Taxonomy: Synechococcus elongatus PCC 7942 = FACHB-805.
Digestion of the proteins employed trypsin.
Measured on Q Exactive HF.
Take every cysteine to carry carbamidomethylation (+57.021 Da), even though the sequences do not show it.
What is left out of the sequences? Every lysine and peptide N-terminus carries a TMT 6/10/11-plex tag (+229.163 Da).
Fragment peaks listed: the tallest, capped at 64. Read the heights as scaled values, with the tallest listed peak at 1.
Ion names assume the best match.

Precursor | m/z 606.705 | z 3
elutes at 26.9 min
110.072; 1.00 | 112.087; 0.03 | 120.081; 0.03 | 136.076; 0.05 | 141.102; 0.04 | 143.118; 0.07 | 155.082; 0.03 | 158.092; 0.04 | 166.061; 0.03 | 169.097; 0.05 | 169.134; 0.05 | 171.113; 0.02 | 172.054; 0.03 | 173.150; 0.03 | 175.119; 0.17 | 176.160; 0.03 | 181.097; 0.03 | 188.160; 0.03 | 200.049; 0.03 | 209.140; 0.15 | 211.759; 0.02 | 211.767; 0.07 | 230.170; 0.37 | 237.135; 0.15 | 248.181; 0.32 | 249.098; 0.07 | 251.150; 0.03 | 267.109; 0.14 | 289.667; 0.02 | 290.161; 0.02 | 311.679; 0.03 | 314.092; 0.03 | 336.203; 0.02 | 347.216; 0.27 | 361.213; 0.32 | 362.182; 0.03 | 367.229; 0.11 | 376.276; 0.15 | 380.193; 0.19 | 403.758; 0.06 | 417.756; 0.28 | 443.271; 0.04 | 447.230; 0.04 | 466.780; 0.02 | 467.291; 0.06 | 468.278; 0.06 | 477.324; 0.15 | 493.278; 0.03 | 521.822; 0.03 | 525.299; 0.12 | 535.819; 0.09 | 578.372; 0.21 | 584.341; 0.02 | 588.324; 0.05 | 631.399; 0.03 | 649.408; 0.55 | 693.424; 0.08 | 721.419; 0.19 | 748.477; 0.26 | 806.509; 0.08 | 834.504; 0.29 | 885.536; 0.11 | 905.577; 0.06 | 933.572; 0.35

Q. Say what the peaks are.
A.
376.276: y1+ +K
477.324: y2+ +T
578.372: y3+ +T
649.408: y4+ +A
748.477: y5+ +V
885.536: y6+ +H
443.271: y6++
367.229: b1+ +H
468.278: b2+ +T
525.299: b3+ +G
311.679: b4++ +P
721.419: b5+ +V
361.213: b5++
834.504: b6+ +L
417.756: b6++
933.572: b7+ +V
467.291: b7++
535.819: b8++ +H
631.399: y4-H2O+
693.424: a5+
806.509: a6+
905.577: a7+
143.118: internal VA-CO
155.082: internal GP
171.113: internal VA
209.140: internal VH-CO
237.135: internal VH
336.203: internal VHV
110.072: immonium H
230.170: intact tag

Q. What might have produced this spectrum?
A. HTGPVLVHVATTK
Assignment confidence: 99%